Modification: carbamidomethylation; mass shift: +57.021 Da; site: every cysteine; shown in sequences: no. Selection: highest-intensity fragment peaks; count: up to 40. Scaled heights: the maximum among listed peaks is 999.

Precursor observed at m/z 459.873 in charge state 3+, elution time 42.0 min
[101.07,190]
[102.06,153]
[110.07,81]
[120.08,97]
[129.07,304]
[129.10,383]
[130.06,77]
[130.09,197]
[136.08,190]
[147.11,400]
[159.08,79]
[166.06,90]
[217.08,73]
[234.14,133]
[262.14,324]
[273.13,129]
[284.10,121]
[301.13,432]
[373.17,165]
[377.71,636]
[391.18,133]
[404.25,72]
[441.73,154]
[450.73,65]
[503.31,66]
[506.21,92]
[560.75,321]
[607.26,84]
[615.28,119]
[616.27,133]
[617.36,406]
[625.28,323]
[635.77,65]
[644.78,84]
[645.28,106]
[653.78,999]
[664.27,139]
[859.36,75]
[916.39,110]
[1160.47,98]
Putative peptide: AGENRWGTDEDK (high)
Modified residues: none | Intensity explained: 59% | From protein: Annexin A3 (ANXA3, P12429) | Protein positions: 185-196 | Organism: Homo sapiens
Annotated peaks:
y1 147.11
y2 262.14
y3 391.18
y4 506.21
y5 607.26
y6 664.27
y9^2+ 560.75
y10^2+ 625.28
y11^2+ 653.78
b2 129.07
y1-H2O 129.10
y1-NH3 130.09
y3-H2O 373.17
y10-H2O^2+ 616.27
y11-H2O^2+ 644.78
y11-NH3^2+ 645.28
a2 101.07
int(GT) 159.08
int(TD) 217.08
imm E 102.06

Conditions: Sample organism: Homo sapiens. Conditions of this sample: material: primary fallopian tube epithelial cells. Enzyme: trypsin. How were the ions fragmented? By HCD.